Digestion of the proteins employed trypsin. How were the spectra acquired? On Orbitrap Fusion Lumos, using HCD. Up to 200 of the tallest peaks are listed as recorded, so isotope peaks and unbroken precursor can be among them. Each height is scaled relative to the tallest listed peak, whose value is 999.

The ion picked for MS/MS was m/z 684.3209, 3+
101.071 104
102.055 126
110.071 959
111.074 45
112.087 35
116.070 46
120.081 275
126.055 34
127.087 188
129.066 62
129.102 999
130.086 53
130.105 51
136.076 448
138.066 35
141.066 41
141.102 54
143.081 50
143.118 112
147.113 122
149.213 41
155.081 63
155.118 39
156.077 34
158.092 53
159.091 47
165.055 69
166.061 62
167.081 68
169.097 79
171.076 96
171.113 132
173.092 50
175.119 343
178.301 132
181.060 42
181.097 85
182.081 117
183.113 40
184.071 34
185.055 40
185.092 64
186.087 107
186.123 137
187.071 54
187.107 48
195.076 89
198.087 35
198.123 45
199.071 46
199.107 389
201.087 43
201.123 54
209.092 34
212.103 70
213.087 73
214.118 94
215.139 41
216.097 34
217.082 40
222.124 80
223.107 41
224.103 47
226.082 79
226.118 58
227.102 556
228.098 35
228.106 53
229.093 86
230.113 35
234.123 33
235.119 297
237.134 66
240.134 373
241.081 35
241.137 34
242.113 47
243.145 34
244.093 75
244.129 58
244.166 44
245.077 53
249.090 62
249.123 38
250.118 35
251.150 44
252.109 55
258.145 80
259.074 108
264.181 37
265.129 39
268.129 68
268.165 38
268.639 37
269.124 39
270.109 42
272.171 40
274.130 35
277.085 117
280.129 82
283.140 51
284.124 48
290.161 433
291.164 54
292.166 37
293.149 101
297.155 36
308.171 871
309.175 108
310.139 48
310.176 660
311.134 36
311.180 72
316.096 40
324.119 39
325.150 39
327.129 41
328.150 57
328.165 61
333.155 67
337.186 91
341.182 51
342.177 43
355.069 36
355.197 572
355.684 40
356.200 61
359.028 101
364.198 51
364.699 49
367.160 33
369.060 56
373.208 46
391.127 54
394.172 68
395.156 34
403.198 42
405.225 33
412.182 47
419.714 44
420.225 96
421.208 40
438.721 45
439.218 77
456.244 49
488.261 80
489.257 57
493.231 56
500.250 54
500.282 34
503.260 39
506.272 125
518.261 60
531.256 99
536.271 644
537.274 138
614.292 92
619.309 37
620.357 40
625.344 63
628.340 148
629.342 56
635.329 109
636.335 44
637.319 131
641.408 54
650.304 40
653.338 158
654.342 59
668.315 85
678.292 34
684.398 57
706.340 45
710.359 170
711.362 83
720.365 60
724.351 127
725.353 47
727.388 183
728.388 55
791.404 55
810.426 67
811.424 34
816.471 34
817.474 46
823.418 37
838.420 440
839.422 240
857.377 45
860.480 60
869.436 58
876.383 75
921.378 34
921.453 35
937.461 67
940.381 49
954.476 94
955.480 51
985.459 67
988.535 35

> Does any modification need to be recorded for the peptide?
Yes, it is modified: oxidation on M9.

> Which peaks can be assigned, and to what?
101.071 = immonium Q | 102.055 = immonium E | 110.071 = immonium H | 111.074 = immonium H M+1 | 120.081 = immonium F | 136.076 = immonium Y | 143.118 = a2 | 158.092 = internal-GQ-CO | 169.097 = internal-VS-H2O | 171.113 = b2 | 181.097 = internal-PT-H2O | 182.081 = y1 | 186.087 = internal-GQ | 186.123 = internal-NV-CO | 187.107 = internal-VS | 199.107 = internal-PT | 209.092 = internal-PE-H2O | 214.118 = internal-NV | 216.097 = internal-EN-CO | 226.082 = internal-EN-H2O | 227.102 = internal-PE | 228.106 = internal-PE M+1 | 235.119 = internal-HP | 237.134 = internal-VH | 240.134 = internal-EK-H2O | 241.137 = internal-EK-H2O M+1 | 244.093 = internal-EN | 249.090 = internal-M[+15.9949]E-CO | 249.123 = internal-TF | 258.145 = internal-EK | 259.074 = internal-M[+15.9949]E-H2O | 268.639 = y4++ | 277.085 = internal-M[+15.9949]E | 290.161 = b3-H2O | 291.164 = b3-H2O M+1 | 292.166 = y2-H2O | 293.149 = y2-NH3 | 308.171 = b3 | 309.175 = b3 M+1 | 310.139 = internal-TPE-H2O | 310.176 = y2 | 311.180 = y2 M+1 | 328.150 = internal-TPE | 333.155 = internal-FGQ | 337.186 = internal-PEK-H2O | 355.197 = internal-PEK | 355.684 = b7++ | 356.200 = internal-PEK M+1 | 391.127 = internal-M[+15.9949]EN | 403.198 = internal-PTFG | 405.225 = b4 | 419.714 = b8++ | 421.208 = y3-H2O | 439.218 = y3 | 456.244 = internal-TPEK | 488.261 = b5-H2O | 493.231 = b9++ | 506.272 = b5 | 518.261 = y4-H2O | 531.256 = internal-PTFGQ | 536.271 = y4 | 537.274 = y4 M+1 | 619.309 = y5-H2O | 625.344 = a6 | 635.329 = b6-H2O | 636.335 = b6-H2O M+1 | 637.319 = y5 | 653.338 = b6 | 654.342 = b6 M+1 | 678.292 = internal-PTFGQM[+15.9949] | 706.340 = y6-H2O | 710.359 = b7 | 711.362 = b7 M+1 | 724.351 = y6 | 725.353 = y6 M+1 | 810.426 = a8 | 811.424 = a8 M+1 | 823.418 = y7 | 838.420 = b8 | 839.422 = b8 M+1 | 921.453 = b9-CH4SO | 937.461 = y8 | 985.459 = b9

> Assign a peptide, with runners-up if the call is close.
AVHPTFGQM[+15.9949]ENVSTPEKY
Match confidence: 0.99
Could also be: none

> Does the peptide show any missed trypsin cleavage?
The sequence shows 1: after K17.